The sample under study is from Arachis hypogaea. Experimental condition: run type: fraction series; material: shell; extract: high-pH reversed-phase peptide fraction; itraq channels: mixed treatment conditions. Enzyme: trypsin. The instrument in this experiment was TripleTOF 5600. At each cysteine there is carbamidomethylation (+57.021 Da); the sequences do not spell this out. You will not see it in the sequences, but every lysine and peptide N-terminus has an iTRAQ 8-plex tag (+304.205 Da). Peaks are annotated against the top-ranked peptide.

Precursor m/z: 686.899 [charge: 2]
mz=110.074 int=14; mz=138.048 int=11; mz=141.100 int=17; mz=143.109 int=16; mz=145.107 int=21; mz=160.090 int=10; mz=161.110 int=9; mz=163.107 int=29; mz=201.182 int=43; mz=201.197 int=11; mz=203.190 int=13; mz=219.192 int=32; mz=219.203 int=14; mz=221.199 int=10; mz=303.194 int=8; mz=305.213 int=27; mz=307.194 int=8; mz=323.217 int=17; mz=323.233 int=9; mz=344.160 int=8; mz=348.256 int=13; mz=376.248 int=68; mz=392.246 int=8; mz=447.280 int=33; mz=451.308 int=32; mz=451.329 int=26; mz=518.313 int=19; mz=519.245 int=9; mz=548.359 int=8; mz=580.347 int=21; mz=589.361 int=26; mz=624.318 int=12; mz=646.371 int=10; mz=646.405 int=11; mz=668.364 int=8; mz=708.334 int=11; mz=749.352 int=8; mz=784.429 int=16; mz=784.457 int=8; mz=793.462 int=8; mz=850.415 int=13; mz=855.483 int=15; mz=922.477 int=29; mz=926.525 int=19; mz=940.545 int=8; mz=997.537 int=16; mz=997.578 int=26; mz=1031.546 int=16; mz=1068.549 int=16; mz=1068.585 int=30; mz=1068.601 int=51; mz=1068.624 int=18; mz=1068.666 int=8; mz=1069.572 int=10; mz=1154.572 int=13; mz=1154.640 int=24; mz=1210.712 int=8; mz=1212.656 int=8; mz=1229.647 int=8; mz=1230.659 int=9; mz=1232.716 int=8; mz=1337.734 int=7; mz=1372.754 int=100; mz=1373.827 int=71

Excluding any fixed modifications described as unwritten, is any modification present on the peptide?
No, none.

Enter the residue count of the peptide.
8 amino acid residues.

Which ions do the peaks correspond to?
305.213 (tag ion), 348.256 (a(1)), 376.248 (b(1)), 447.280 (b(2)), 589.361 (b(4)), 646.371 (b(5)), 784.457 (y(4)), 793.462 (b(6)), 855.483 (y(5)), 922.477 (b(7)), 926.525 (y(6)), 997.578 (y(7))

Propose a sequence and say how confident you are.
AAAAGFEK
Match probability: 99%
Other contenders: none

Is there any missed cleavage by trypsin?
No.

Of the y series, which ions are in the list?
y4, y5, y6 and y7.

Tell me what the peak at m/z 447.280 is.
The peak at m/z 447.280 is b(2): the first 2 residues (AA), charge 1+.